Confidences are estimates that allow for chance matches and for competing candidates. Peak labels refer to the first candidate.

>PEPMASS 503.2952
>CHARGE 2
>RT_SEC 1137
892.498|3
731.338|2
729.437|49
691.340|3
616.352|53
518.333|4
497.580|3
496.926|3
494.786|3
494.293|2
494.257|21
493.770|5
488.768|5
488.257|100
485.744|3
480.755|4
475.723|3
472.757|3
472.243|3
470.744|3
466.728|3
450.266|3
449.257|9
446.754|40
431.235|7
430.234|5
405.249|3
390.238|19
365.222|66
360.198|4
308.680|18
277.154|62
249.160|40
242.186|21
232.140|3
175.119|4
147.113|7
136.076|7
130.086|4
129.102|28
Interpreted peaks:
m/z 175.119: y1
m/z 232.140: y2
m/z 360.198: y3
m/z 431.235: y4
m/z 488.257: y5
m/z 616.352: y6
m/z 308.680: y6++
m/z 729.437: y7
m/z 365.222: y7++
m/z 892.498: y8
m/z 446.754: y8++
m/z 277.154: b2
m/z 390.238: b3
m/z 518.333: b4
m/z 249.160: a2
m/z 494.293: prec-H2O++
m/z 494.786: prec-NH3++
m/z 242.186: internal-LK
m/z 405.249: internal-YLK
m/z 136.076: imm. Y
Peptide call: LYLKGAQGR
Posterior probability: 0.99
Modifications: none
Chemical formula: C45H76N14O12
Theoretical neutral mass: 1004.5767 Da
Matched intensity: 81%
Bonds covered: 8 of 8
Order not shown by the fragments: none

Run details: Conditions of this sample: run type: standard. Fragmentation type: HCD. Material: synthetic peptides.